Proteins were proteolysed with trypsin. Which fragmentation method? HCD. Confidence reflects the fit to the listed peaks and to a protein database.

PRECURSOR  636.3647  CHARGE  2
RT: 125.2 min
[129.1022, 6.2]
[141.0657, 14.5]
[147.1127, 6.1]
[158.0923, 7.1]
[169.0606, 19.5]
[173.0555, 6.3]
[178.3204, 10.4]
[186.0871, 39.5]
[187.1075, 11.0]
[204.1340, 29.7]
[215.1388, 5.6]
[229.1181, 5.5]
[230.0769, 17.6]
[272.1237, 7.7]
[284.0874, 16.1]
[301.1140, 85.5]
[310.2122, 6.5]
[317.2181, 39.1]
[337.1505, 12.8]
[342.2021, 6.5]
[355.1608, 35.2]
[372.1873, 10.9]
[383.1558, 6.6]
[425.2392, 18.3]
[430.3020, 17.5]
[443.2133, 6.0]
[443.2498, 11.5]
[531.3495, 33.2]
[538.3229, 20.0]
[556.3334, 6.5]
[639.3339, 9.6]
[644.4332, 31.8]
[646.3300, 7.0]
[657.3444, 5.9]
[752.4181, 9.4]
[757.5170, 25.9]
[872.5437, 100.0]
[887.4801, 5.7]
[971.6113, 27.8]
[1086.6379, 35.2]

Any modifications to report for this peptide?
No reportable modification.

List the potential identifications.
  ANDVDLLTILGK: 0.99

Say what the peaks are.
m/z 147.1127: y1+
m/z 204.1340: y2+
m/z 317.2181: y3+
m/z 430.3020: y4+
m/z 531.3495: y5+
m/z 644.4332: y6+
m/z 757.5170: y7+
m/z 872.5437: y8+
m/z 971.6113: y9+
m/z 1086.6379: y10+
m/z 186.0871: b2+
m/z 301.1140: b3+
m/z 129.1022: y1-H2O+
m/z 187.1075: y2-NH3+
m/z 169.0606: b2-NH3+
m/z 284.0874: b3-NH3+
m/z 383.1558: b4-NH3+
m/z 158.0923: a2+
m/z 215.1388: int LT
m/z 229.1181: int DL
m/z 230.0769: int ND
m/z 342.2021: int DLL
m/z 443.2133: int DVDL
m/z 443.2498: int DLLT

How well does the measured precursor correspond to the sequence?
The theoretical m/z is 636.3639, which gives an error of +1.2 ppm.

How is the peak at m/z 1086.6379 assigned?
The ion y10+ accounts for m/z 1086.6379: the last 10 residues (DVDLLTILGK), charge 1+.

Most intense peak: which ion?
That's y8+ at m/z 872.5437, in other words the last 8 residues (DLLTILGK), charge 1+.